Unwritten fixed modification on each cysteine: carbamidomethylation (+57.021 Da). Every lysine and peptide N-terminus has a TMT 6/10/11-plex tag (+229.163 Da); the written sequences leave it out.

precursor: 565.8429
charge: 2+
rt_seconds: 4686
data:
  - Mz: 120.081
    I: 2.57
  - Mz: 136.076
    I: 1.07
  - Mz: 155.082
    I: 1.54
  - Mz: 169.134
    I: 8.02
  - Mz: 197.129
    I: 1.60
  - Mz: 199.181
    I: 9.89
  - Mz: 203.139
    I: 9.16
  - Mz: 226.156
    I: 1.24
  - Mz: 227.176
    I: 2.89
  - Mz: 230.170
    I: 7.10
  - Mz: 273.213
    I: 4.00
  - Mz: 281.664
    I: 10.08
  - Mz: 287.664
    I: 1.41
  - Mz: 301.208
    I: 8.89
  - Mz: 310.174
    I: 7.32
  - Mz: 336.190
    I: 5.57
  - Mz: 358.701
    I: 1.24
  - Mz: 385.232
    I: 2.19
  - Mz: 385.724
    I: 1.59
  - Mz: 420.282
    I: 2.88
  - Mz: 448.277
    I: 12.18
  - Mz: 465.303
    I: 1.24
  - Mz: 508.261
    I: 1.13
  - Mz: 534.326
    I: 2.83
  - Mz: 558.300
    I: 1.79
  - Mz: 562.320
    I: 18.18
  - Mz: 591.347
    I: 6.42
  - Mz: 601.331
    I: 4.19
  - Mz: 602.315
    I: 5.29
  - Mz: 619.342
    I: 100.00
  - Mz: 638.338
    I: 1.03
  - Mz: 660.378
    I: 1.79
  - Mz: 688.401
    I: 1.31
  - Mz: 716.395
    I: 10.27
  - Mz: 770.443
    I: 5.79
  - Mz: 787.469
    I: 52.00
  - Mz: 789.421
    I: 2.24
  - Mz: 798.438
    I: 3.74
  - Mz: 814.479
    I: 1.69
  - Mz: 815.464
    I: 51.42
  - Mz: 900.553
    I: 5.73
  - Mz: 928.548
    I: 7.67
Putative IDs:
  AFNGPVLIA, probability 0.99
Elemental formula: C51[13C]4H88N11[15N]O13
Theoretical neutral mass: 1129.6698 Da
Precursor neutral mass: 1129.671 Da
Peak annotations:
mz,ion
120.081,immonium F
155.082,internal GP
169.134,internal PV-CO
197.129,internal PV
199.181,internal LI-CO
203.139,y2
227.176,internal LI
230.170,intact tag
273.213,a1
301.208,b1
420.282,a2
448.277,b2
534.326,a3
562.320,b3
591.347,a4
601.331,b4-H2O
602.315,b4-NH3
619.342,b4
688.401,a5
716.395,b5
787.469,a6
798.438,b6-NH3
815.464,b6
900.553,a7
928.548,b7

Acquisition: Species: Drosophila melanogaster. Recorded for this sample: extract: iPOND streptavidin pull-down of EdU-labelled nascent chromatin; multiplexed conditions: EdU pulse and thymidine chase replicates. Proteins were subjected to digestion with trypsin. Fragmentation type: HCD.